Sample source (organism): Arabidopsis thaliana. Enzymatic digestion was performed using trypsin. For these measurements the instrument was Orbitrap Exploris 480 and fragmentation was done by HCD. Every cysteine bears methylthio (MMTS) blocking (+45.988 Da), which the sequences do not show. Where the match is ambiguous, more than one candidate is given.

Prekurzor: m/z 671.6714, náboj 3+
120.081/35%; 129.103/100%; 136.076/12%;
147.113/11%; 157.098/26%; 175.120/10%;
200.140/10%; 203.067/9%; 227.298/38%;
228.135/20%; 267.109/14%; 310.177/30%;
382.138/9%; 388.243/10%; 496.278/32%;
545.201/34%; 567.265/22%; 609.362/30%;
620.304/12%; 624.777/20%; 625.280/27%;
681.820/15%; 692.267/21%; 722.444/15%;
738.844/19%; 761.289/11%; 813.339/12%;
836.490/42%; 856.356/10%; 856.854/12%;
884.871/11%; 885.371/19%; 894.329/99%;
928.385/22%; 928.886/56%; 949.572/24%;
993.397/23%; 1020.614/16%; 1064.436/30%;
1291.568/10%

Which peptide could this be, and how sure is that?
HEDYFSDVALNILSVYK, probability 99%

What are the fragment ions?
[(147.113, "y1"), (310.177, "y2"), (496.278, "y4"), (609.362, "y5"), (722.444, "y6"), (836.490, "y7"), (949.572, "y8"), (1020.614, "y9"), (267.109, "b2"), (382.138, "b3"), (545.201, "b4"), (692.267, "b5"), (894.329, "b7"), (993.397, "b8"), (1064.436, "b9"), (1291.568, "b11"), (129.103, "y1-H2O"), (761.289, "b6-H2O"), (200.140, "int. LN-CO"), (203.067, "int. SD"), (228.135, "int. LN"), (120.081, "immonium F"), (136.076, "immonium Y")]